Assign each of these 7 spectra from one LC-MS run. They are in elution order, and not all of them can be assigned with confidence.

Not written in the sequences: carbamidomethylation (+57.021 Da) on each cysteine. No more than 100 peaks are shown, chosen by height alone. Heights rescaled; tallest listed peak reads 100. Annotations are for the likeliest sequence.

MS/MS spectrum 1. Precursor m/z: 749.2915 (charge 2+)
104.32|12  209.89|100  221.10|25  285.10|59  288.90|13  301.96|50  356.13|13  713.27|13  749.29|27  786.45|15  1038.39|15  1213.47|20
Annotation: b2-CH4SO (221.10), b2 (285.10), b3 (356.13), parent²⁺ (749.29), y11 (1213.47)
Best candidate: M[Oxidation]HADQDYCGDAAK
Conf.: 0.60

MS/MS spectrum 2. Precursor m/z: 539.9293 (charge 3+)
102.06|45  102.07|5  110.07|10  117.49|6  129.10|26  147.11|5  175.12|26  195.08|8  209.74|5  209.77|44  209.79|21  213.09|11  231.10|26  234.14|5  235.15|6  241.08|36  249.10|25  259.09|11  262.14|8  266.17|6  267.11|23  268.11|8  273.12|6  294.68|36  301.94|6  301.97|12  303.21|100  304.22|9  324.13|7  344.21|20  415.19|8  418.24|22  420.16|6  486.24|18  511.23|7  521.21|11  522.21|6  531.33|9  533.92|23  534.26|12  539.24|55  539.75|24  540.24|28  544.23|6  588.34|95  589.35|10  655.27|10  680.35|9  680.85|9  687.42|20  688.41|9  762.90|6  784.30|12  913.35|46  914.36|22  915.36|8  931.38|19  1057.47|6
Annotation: a1 (102.06), y1 (175.12), a2 (231.10), b2-H2O (241.08), b2 (259.09), y4²⁺ (266.17), y5²⁺ (294.68), y2 (303.21), y2 13C (304.22), y6²⁺ (344.21), int EER (415.19), y3 (418.24), y4 (531.33), parent-H2O³⁺ (533.92), parent-H2O³⁺ 13C (534.26), b9²⁺ (544.23), y5 (588.34), y5 13C (589.35), b5-H2O (655.27), y11²⁺ (680.35), y11²⁺ 13C (680.85), y6 (687.42), b7-H2O (913.35), b7-H2O 13C (914.36), b7-H2O 13C2 (915.36)
Best candidate: EEEEREEVGLDKR
Conf.: 0.99
Modified residues: none | Precursor error: +1.2 ppm | Share of listed intensity explained: 58% | Bonds covered: 7 of 12 | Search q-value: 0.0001

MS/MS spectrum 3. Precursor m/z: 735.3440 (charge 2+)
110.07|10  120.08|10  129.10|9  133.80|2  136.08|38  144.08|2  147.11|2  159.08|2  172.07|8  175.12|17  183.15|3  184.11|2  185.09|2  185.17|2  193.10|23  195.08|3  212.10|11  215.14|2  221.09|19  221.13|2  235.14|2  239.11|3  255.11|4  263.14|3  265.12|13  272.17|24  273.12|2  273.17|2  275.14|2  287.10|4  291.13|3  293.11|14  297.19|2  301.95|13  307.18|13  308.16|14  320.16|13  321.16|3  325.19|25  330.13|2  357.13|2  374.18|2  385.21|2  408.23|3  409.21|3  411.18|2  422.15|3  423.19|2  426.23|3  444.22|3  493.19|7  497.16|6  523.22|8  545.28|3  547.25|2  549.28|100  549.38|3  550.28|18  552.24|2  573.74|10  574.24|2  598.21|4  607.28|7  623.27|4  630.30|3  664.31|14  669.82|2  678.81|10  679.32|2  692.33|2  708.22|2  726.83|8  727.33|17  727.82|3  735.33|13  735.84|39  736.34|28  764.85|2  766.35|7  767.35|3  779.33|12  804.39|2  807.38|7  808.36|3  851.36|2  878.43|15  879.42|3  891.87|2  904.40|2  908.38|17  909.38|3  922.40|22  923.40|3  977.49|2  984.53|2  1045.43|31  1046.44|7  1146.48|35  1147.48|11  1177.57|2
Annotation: y1-H2O (129.10), imm(Y) (136.08), y1 (147.11), a2 (265.12), b2 (293.11), b3 (422.15), y3 (423.19), b4 (493.19), y4 (552.24), y5 (623.27), parent-NH3²⁺ (726.83), y7 (807.38), y8 (878.43), y9 (977.49), y10-CH4SO (984.53), y11 (1177.57)
Best candidate: YEEAVAALAEM[Oxidation]EK
Conf.: 0.99
Modified residues: oxidation on M11 | Precursor error: -1.4 ppm | Share of listed intensity explained: 15% | Bonds covered: 9 of 12 | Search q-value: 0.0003

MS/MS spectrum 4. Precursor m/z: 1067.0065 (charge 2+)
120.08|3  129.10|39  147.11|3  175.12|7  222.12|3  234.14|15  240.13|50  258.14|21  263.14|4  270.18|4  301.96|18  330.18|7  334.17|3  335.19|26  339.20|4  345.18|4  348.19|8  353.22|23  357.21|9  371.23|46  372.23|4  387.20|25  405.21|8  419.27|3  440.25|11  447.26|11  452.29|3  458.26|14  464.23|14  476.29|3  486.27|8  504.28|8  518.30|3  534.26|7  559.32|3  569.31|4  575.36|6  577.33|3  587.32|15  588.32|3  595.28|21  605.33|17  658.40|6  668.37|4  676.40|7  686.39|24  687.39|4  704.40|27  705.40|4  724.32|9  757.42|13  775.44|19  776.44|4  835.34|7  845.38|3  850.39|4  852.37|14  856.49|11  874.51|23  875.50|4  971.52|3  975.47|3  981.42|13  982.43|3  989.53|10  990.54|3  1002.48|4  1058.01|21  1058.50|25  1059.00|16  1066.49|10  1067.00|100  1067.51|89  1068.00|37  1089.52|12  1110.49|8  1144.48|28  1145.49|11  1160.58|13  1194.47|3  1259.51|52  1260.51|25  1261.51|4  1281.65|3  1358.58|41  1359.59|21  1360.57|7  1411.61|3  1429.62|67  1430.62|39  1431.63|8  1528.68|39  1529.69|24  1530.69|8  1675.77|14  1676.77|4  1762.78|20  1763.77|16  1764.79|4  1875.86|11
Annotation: imm(F) (120.08), y1-H2O (129.10), y1 (147.11), y2 (234.14), b2-H2O (240.13), b2 (258.14), int VAV (270.18), int LSF-H2O (330.18), int SFV (334.17), y3 (335.19), int LSF (348.19), b3-H2O (353.22), b3 (371.23), b3 13C (372.23), int SFVA (405.21), b4-H2O (440.25), int LSFV (447.26), b4 (458.26), y4 (464.23), int KLSF (476.29), b9-H2O²⁺ (486.27), a5 (577.33), b5-H2O (587.32), b5-H2O 13C (588.32), y5 (595.28), b5 (605.33), a6 (676.40), b6-H2O (686.39), b6-H2O 13C (687.39), b6 (704.40), b6 13C (705.40), y6 (724.32), b7-H2O (757.42), b7 (775.44), b7 13C (776.44), y7-NH3 (835.34), y7 (852.37), b8-H2O (856.49), b8 (874.51), b9-H2O (971.52), y8 (981.42), y8 13C (982.43), b9 (989.53), b9 13C (990.54), y17²⁺ (1002.48), parent-H2O²⁺ (1058.01), parent²⁺ (1067.00), parent²⁺ 13C (1067.51), parent²⁺ 13C2 (1068.00), y9 (1144.48), y9 13C (1145.49), y10 (1259.51), y10 13C (1260.51), y10 13C2 (1261.51), b11 (1281.65), y11 (1358.58), y11 13C (1359.59), y12-H2O (1411.61), y12 (1429.62), y12 13C (1430.62), y12 13C2 (1431.63), y13 (1528.68), y13 13C (1529.69), y13 13C2 (1530.69), y14 (1675.77), y14 13C (1676.77), y15 (1762.78), y15 13C (1763.77), y15 13C2 (1764.79), y16 (1875.86)
Best candidate: EKLSFVAVDYEQEMETSK
Conf.: 0.99
Modified residues: none | Precursor error: +0.0 ppm | Share of listed intensity explained: 85% | Bonds covered: 17 of 17 | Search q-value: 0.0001

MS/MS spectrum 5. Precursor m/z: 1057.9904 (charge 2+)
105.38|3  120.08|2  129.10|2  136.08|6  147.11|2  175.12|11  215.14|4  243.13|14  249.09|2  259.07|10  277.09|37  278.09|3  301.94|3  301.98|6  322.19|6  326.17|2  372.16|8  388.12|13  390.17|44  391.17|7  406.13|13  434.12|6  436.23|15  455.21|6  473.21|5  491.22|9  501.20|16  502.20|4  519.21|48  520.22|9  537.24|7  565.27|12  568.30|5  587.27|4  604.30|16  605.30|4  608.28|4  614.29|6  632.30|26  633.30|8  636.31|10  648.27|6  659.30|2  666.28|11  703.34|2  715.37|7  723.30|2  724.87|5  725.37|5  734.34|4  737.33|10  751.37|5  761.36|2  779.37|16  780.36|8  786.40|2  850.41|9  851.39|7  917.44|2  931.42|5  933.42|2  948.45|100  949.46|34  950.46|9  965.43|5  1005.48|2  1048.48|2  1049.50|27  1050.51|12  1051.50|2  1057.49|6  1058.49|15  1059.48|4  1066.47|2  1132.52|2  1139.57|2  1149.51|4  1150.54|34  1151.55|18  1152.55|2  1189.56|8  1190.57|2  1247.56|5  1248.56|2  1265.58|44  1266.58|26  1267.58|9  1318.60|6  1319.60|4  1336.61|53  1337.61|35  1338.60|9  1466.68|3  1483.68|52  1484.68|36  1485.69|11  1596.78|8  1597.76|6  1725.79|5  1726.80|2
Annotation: imm(F) (120.08), y1 (175.12), a2 (215.14), b2 (243.13), int EM[Oxidation]-CO (249.09), int EM[Oxidation]-H2O (259.07), int EM[Oxidation] (277.09), int EM[Oxidation] 13C (278.09), y2 (322.19), b3-CH4SO (326.17), b3-H2O (372.16), int EM[Oxidation]E-H2O (388.12), b3 (390.17), b3 13C (391.17), int EM[Oxidation]E (406.13), y3 (436.23), a4 (491.22), b4-H2O (501.20), b4-H2O 13C (502.20), b4 (519.21), b4 13C (520.22), y4 (565.27), b5-CH4SO (568.30), a5 (604.30), b5-H2O (614.29), b5 (632.30), b5 13C (633.30), y5 (636.31), b6-CH4SO (715.37), a6 (751.37), b6-H2O (761.36), b6 (779.37), b7-CH4SO (786.40), b7 (850.41), y7 (851.39), y8-NH3 (931.42), y8 (948.45), y8 13C (949.46), y8 13C2 (950.46), b8 (965.43), y9 (1049.50), y9 13C (1050.51), b9 (1066.47), y10-H2O (1132.52), b10-H2O (1149.51), y10 (1150.54), y10 13C (1151.55), y10 13C2 (1152.55), y11-H2O (1247.56), y11-H2O 13C (1248.56), y11 (1265.58), y11 13C (1266.58), y11 13C2 (1267.58), y12-H2O (1318.60), y12-H2O 13C (1319.60), y12 (1336.61), y12 13C (1337.61), y13 (1483.68), y13 13C (1484.68), y13 13C2 (1485.69), y14 (1596.78), y15 (1725.79), y15 13C (1726.80)
Best candidate: IEM[Oxidation]ELFADTTPNTAENFR
Conf.: 0.99
Modified residues: oxidation on M3 | Precursor error: +1.7 ppm | Share of listed intensity explained: 84% | Bonds covered: 15 of 17 | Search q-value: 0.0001

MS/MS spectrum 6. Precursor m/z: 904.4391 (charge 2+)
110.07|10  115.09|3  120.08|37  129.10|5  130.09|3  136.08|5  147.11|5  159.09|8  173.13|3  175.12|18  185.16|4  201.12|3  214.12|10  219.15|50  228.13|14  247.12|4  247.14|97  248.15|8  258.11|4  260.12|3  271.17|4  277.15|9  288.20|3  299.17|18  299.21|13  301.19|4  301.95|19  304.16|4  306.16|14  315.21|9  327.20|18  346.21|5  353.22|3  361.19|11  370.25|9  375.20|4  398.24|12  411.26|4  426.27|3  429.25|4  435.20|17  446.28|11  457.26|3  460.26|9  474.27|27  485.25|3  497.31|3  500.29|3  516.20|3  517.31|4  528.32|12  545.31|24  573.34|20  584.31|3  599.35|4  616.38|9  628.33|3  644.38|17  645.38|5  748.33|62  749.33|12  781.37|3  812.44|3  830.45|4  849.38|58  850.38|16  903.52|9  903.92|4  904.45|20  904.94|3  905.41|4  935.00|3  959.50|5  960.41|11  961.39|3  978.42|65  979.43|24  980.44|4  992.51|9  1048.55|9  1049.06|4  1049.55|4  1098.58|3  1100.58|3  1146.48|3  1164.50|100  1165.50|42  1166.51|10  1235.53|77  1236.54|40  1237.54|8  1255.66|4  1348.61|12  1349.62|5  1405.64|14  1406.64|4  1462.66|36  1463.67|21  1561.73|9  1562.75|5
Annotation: imm(F) (120.08), imm(W) (159.09), y1 (175.12), int VGG (214.12), a2 (219.15), int GGL (228.13), b2 (247.14), b2 13C (248.15), int GGLA (299.17), int FVG (304.16), y2 (306.16), int VGGL (327.20), b3 (346.21), int FVGG (361.19), y3 (435.20), b5 (460.26), b6 (573.34), a7 (616.38), b7 (644.38), b7 13C (645.38), y6 (748.33), y6 13C (749.33), y14²⁺ (781.37), b8-H2O (812.44), b8 (830.45), y7 (849.38), y7 13C (850.38), b9 (959.50), y8-H2O (960.41), y8-NH3 (961.39), y8 (978.42), y8 13C (979.43), y8 13C2 (980.44), y9-H2O (1146.48), y9 (1164.50), y9 13C (1165.50), y9 13C2 (1166.51), y10 (1235.53), y10 13C (1236.54), y10 13C2 (1237.54), y11 (1348.61), y11 13C (1349.62), y12 (1405.64), y12 13C (1406.64), y13 (1462.66), y13 13C (1463.67), y14 (1561.73)
Best candidate: VFVGGLAWETPTDEMR
Conf.: 0.99
Modified residues: none | Precursor error: +1.4 ppm | Share of listed intensity explained: 75% | Bonds covered: 12 of 15 | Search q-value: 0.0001

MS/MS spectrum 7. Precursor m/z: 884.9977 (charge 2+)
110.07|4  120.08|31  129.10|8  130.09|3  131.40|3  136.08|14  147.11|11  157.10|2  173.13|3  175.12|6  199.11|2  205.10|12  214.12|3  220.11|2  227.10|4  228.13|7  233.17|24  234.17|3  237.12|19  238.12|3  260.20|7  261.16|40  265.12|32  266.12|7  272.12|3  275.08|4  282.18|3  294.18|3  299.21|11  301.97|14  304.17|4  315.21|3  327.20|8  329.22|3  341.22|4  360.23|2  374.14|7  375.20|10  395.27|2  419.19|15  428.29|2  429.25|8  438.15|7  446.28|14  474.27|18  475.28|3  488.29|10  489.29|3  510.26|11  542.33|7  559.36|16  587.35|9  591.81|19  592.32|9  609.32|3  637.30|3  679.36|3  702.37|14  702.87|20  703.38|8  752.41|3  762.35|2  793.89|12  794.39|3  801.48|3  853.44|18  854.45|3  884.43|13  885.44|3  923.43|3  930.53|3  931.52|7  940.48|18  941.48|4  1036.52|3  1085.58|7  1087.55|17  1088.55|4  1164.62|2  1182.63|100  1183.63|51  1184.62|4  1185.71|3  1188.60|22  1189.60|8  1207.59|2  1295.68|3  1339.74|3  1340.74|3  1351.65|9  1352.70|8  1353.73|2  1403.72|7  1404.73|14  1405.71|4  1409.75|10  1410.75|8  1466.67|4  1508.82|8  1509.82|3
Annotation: imm(F) (120.08), y1-H2O (129.10), y1-NH3 (130.09), y1 (147.11), int VGG (214.12), int GGL (228.13), a2 (233.17), a2 13C (234.17), y2 (260.20), b2 (261.16), int FVG (304.17), int VGGL (327.20), b3 (360.23), a5 (446.28), b5 (474.27), b5 13C (475.28), a6 (559.36), b6 (587.35), y10²⁺ (591.81), y10²⁺ 13C (592.32), y6 (762.35), y9 (1085.58), y10-H2O (1164.62), y10 (1182.63), y10 13C (1183.63), y10 13C2 (1184.62), y13 (1409.75), y13 13C (1410.75), y14 (1508.82), y14 13C (1509.82)
Best candidate: IFVGGLPPLLEEDELK
Conf.: 0.90
Modified residues: none | Precursor error: +8.5 ppm | Share of listed intensity explained: 47% | Bonds covered: 8 of 15 | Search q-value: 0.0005

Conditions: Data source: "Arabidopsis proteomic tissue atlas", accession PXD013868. The specimen is from Arabidopsis thaliana. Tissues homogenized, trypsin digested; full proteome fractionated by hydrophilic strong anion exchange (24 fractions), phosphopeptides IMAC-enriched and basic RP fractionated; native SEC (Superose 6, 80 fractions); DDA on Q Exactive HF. The sample: strain: Columbia-0; genotype: wild type. The digest was prepared with trypsin. Spectra were acquired by HCD fragmentation; the instrument was Q Exactive HF.